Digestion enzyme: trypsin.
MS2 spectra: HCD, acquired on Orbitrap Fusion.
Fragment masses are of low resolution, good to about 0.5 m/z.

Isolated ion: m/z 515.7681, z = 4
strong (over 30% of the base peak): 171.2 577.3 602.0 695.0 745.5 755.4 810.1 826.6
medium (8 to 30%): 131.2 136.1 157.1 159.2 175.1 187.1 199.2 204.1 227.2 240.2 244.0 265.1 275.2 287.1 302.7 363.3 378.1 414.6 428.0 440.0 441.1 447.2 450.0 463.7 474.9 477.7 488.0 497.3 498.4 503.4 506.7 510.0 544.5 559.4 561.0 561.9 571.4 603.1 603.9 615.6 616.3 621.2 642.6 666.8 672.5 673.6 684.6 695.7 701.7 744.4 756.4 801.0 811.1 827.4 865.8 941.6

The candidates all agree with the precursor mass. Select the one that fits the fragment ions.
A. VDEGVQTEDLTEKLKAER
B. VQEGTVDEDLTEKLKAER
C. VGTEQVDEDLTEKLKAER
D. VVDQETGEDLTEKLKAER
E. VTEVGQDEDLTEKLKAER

Answer: D
The number of matched b and y ions is 9 for A, 10 for B, 10 for C, 18 for D and 11 for E.

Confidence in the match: 0.99
Annotated peaks: y1 (175.1) | y4 (503.4) | y5 (616.3) | y6 (744.4) | y9^2+ (544.5) | y10^2+ (602.0) | y12^2+ (695.0) | y13^2+ (745.5) | y14^2+ (810.1) | b2 (199.2) | b5 (571.4) | b6 (672.5) | y1-H2O (157.1) | a2 (171.2)